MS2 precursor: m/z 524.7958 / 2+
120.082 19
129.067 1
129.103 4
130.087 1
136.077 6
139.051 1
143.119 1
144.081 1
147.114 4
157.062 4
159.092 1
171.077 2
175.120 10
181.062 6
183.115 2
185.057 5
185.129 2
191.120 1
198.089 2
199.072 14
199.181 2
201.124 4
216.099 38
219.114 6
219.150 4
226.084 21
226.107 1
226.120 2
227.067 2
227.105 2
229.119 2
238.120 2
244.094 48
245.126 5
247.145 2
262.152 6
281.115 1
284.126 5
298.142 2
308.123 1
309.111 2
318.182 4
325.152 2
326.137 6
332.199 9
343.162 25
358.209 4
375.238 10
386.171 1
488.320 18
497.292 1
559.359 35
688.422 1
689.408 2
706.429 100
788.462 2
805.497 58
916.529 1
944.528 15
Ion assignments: y6 (706.429) | y7 (805.497) | b2 (244.094) | a2 (216.099) | y5 (559.359) | b3 (343.162) | b2-H2O (226.084) | immonium F (120.082) | y4 (488.320) | y1 (175.120) | y3 (375.238) | FAL internal (332.199) | b3-NH3 (326.137) | FA internal (219.114) | y2 (262.152) | y2-NH3 (245.126) | VFA internal (318.182) | y3-NH3 (358.209) | LS internal (201.124) | VF-CO internal (219.150) | b2-NH3 (227.067) | b3-H2O (325.152) | EV internal (229.119) | VF internal (247.145) | AL internal (185.129) | y6-NH3 (689.408) | LS-H2O internal (183.115) | y6-H2O (688.422) | y8-H2O (916.529) | FA-CO internal (191.120)
Proposed sequence: NEVFALLSR (99%)
Elemental formula: C47H77N13O14 | Calculated mass: 1047.5713 Da | Precursor error: +5.5 ppm | Share of listed intensity explained: 83% | Bond coverage: 7 of 8 | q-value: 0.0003 | Observed mass: 1047.577 Da

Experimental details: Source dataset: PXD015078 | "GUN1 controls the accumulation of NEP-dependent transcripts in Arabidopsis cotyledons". Sample origin: Arabidopsis thaliana. Digestion protease: trypsin. Spectra were acquired on Q Exactive.